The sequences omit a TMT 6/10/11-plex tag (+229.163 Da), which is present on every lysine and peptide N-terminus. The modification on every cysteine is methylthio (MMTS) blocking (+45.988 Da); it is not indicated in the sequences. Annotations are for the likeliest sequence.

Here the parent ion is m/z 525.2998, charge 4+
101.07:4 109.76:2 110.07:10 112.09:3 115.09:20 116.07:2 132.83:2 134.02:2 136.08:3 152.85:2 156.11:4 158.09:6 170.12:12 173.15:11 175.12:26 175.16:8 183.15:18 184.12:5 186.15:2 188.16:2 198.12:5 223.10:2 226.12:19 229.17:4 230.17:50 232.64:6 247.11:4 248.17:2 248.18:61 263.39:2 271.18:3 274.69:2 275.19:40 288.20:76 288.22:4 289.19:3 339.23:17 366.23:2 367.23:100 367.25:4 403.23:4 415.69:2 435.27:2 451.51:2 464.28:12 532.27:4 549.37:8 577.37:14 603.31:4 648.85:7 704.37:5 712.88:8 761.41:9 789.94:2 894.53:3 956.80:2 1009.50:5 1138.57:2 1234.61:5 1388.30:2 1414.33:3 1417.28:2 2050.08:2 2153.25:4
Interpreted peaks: no ion series assigned
Candidate sequences: none found

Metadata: The analysed material came from Oryctolagus cuniculus. Sample details: strain: New Zealand White; material: left ventricular myocardium; tmt channels: daunorubicin-treated and saline control, 3 animals each. Digestion enzyme: trypsin. Instrument: Q Exactive (fragmentation by HCD).